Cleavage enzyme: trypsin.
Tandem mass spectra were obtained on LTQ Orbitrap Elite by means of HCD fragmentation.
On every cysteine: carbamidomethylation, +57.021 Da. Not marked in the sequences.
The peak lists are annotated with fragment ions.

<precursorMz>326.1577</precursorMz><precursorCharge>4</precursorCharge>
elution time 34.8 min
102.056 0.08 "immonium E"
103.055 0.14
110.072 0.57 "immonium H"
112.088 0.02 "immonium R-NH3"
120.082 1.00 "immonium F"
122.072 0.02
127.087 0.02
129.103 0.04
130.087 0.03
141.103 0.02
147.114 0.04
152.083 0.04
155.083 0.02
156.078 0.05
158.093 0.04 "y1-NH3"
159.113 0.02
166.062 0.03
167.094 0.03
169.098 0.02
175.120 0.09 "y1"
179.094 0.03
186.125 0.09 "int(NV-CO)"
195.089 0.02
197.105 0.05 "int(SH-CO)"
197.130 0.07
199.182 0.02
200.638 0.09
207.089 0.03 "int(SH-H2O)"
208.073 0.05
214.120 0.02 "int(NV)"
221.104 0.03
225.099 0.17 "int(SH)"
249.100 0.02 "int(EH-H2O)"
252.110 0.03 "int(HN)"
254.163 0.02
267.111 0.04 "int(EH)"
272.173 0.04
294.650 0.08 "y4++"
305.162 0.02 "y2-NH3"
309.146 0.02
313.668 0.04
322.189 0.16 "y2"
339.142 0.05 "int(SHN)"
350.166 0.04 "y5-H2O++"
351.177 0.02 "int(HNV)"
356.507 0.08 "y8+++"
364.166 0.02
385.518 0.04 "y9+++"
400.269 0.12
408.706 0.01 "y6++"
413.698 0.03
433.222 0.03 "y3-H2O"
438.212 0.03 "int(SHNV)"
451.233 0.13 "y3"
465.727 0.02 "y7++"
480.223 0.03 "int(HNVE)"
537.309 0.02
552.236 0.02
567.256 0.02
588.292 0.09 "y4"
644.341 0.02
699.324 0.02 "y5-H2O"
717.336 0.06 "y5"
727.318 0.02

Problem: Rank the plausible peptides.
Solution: FSHNVEHEFR, almost certain, 99%

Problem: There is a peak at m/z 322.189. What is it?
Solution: Ion: y2. m/z: 322.189. Corresponds to the last 2 residues (FR), charge 1+.

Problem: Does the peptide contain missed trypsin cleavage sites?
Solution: Missed cleavages: none.

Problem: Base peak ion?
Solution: m/z 120.082 represents immonium F, namely the immonium ion of phenylalanine.

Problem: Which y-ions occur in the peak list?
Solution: y1, y2, y3, y4, y5, y6, y7, y8 and y9.